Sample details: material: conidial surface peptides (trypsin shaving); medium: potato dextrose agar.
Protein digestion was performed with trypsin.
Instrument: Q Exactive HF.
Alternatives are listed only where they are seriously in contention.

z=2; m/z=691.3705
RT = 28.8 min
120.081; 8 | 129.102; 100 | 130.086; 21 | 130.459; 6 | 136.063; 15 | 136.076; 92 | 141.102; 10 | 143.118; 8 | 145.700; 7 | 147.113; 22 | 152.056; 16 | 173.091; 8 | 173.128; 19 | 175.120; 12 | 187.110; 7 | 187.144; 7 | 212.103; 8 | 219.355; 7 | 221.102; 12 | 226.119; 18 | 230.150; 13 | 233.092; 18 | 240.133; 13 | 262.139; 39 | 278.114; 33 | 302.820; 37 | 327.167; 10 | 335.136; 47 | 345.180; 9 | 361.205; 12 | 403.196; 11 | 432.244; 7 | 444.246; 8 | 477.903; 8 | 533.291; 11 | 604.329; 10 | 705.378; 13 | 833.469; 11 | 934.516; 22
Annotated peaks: y1 147.113 | y2 262.139 | y3 361.205 | y4 432.244 | y5 533.291 | y6 604.329 | y7 705.378 | y8 833.469 | y9 934.516 | b2 278.114 | b3 335.136 | y1-18 129.102 | y1-17 130.086 | internal TA 173.091 | internal TK 230.150 | imm(Y) 136.076
Plausible peptides:
1) YNGITKTATAVDK [high, 99%]
Mods: none | Calculated mass: 1380.7249 Da | Measured neutral mass: 1380.726 Da | Stretches of unproven order: Y1-N2